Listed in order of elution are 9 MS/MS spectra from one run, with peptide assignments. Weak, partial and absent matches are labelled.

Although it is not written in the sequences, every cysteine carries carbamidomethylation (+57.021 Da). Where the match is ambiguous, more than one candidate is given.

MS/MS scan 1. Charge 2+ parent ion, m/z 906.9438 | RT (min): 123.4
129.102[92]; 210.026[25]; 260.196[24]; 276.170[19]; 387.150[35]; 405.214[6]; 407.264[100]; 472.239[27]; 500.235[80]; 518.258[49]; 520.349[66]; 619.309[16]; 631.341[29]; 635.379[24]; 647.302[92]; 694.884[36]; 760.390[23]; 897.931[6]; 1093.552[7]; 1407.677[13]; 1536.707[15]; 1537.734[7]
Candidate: FKEANEAYEVLGDAQK selected as M+1 [90%]
Assignments: {"129.102": "y1-H2O+", "276.170": "b2+", "405.214": "b3+", "518.258": "y5+", "631.341": "y6+", "897.931": "parent-NH3++", "1093.552": "y10+", "1407.677": "y13+", "1536.707": "y14+"}

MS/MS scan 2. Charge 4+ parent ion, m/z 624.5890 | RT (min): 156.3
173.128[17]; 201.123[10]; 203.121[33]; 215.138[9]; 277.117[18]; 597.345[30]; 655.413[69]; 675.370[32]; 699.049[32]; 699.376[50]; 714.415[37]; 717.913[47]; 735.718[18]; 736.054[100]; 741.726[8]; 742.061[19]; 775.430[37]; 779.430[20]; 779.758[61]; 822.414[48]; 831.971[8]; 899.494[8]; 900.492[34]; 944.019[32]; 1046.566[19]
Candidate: SAIQAHSHLDQLFFRPGTVLTR selected as M+1 [90%]
Assignments: {"597.345": "y10++", "675.370": "y17+++", "699.049": "y18+++", "717.913": "y12++", "741.726": "y19+++", "742.061": "y19+++ M+1", "775.430": "y13++", "779.430": "y20+++", "779.758": "y20+++ M+1", "831.971": "y14++", "900.492": "y15++", "944.019": "y16++"}

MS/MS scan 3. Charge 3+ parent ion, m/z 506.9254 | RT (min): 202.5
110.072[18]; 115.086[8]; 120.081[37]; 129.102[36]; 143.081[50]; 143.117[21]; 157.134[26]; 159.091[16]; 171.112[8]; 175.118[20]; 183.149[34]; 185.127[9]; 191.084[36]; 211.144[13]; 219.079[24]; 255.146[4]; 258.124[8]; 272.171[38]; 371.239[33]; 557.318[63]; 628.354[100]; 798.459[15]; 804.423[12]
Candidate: SMALEGMGIAWVPR selected as M+1 [99%]
Assignments: {"143.117": "internal GI-CO", "157.134": "internal AL-CO", "159.091": "imm W", "171.112": "internal GI", "175.118": "y1+", "185.127": "internal AL", "191.084": "a2+", "219.079": "b2+", "255.146": "y2-NH3+", "258.124": "internal AW", "272.171": "y2+", "371.239": "y3+", "557.318": "y4+", "628.354": "y5+", "798.459": "y7+"}

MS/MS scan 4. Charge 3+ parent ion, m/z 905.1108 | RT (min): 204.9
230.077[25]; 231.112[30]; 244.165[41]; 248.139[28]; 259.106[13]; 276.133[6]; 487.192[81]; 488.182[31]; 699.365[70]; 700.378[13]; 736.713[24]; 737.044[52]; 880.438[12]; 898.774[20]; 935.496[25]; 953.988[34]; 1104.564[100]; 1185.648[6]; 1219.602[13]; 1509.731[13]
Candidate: QFGGDPGFFNEAFIHLHVPEGATPK selected as M+1 [90%]
Assignments: {"230.077": "internal GGD", "244.165": "y2+", "248.139": "a2+", "259.106": "b2-NH3+", "276.133": "b2+", "487.192": "b5-H2O+", "488.182": "b5-NH3+", "699.365": "y7+", "898.774": "parent-H2O+++", "935.496": "y9+", "953.988": "y17++", "1104.564": "y20++", "1185.648": "y11+"}

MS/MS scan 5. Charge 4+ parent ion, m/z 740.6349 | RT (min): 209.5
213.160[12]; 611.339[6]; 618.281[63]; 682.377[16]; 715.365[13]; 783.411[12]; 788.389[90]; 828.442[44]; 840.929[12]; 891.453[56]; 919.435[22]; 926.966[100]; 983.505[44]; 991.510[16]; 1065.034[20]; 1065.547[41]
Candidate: LAKDADTIYLATDLDREGEAIAWHLR selected as M+3 [90%]
Assignments: {"611.339": "y4+", "682.377": "y5+", "715.365": "b7+", "783.411": "y13++", "828.442": "b8+", "840.929": "y14++", "891.453": "y15++", "926.966": "y16++", "983.505": "y17++", "991.510": "b9+", "1065.034": "y18++"}

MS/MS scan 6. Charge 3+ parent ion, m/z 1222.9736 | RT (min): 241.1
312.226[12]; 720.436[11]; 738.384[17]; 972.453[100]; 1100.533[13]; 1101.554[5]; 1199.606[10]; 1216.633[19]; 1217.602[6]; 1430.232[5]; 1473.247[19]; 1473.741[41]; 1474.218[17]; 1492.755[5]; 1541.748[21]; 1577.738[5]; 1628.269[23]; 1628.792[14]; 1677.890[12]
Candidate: VVIVTAHSAIDTAVDAIQAGAADYLVKPCSPDQLR selected as M+2 [60%]
Assignments: {"312.226": "b3+", "720.436": "b7+", "738.384": "y12++", "972.453": "y8+", "1100.533": "y9+", "1199.606": "y10+", "1216.633": "parent-NH3+++", "1473.247": "y28++", "1473.741": "y28++ M+1", "1541.748": "y29++"}

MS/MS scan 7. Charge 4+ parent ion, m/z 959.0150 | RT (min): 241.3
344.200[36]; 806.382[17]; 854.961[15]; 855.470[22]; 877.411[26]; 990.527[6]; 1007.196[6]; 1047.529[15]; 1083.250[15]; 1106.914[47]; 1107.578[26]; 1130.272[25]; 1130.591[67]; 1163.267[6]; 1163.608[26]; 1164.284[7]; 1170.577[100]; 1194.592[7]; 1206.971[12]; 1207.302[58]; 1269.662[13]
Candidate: LVMVAAQTPARVEQDLESLAPTLKVPTADIYYATR selected as M+2 [60%]
Assignments: {"344.200": "b3+", "854.961": "y15++", "855.470": "y15++ M+1", "990.527": "y18++", "1130.272": "y31+++", "1163.267": "y32+++", "1163.608": "y32+++ M+1", "1170.577": "y10+", "1206.971": "y33+++", "1207.302": "y33+++ M+1", "1269.662": "y11+"}

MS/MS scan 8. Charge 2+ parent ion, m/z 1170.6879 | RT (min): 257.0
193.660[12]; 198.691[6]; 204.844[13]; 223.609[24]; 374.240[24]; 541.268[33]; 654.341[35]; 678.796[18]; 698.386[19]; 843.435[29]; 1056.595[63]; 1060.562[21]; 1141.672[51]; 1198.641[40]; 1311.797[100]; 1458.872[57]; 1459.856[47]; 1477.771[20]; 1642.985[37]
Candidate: VKPGDTVAIFGLGGIGLSAVIGAVK selected as M+1 [90%]
Assignments: {"374.240": "y4+", "1056.595": "y23++", "1141.672": "y13+", "1311.797": "y15+", "1458.872": "y16+", "1642.985": "y18+"}

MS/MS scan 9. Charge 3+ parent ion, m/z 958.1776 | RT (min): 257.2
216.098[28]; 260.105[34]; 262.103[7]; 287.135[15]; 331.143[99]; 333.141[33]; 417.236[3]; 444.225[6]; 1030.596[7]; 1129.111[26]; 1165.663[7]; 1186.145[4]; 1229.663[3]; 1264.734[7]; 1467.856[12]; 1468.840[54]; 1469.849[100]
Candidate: SQAQSLGYTVVDASTVVATHLNQILQK selected as M+1 [60%]
Assignments: {"216.098": "b2+", "287.135": "b3+", "1129.111": "y21++", "1165.663": "y10+", "1264.734": "y11+"}

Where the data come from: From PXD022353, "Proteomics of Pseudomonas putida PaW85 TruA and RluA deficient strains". organism=Pseudomonas putida KT2440. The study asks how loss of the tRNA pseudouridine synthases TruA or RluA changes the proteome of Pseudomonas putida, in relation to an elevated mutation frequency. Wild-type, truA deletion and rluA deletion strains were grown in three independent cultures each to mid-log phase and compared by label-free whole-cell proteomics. Conditions of this sample: strain: PaW85 (KT2440 isogenic); material: whole cells; genotype: rluA deletion; medium: M9 glucose + casamino acids; time: mid-log phase. For digestion, trypsin was used. Tandem mass spectra were obtained on LTQ Orbitrap XL.